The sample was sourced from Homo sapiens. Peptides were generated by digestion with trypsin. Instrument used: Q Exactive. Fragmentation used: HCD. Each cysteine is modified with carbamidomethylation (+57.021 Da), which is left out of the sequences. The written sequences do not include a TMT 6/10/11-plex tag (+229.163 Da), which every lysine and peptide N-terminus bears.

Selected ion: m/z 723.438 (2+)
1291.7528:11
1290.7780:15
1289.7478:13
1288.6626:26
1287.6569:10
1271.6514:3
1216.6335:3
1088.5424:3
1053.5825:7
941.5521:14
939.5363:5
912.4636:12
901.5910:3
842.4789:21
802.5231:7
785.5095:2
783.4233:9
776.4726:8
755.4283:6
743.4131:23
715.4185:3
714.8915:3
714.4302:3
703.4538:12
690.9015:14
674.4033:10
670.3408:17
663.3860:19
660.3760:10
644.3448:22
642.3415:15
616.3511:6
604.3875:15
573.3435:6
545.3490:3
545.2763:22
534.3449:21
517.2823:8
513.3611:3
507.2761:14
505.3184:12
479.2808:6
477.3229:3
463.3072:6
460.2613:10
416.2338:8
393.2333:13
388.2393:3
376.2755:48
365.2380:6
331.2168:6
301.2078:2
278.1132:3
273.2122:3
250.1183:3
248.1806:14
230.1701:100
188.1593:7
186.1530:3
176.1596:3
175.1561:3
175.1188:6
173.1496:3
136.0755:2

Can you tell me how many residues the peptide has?
9 residues in total.

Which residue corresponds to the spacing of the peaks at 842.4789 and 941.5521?
With a residue mass of 99.0684, valine (V) matches the gap of 99.0732.

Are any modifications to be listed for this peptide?
No, nothing to report.

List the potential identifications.
GEEVVVVEK 99%

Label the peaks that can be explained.
tag ion (230.1701); y1 (376.2755); a2 (388.2393); b2 (416.2338); y2 (505.3184); a3 (517.2823); b3 (545.2763); y3 (604.3875); a4 (616.3511); b4 (644.3448); y4 (703.4538); precursor-H2O++ (714.4302); a5 (715.4185); b5 (743.4131); y5 (802.5231); b6 (842.4789); y6 (901.5910); b7 (941.5521)
Probably co-isolated: YNYIEGTK, charge 2, m/z 723.41; its peaks: y2 (477.3229); b2 (507.2761); y3 (534.3449); y4 (663.3860); b3 (670.3408); y5 (776.4726); b4 (783.4233); b5 (912.4636); y6 (939.5363); y7 (1053.5825)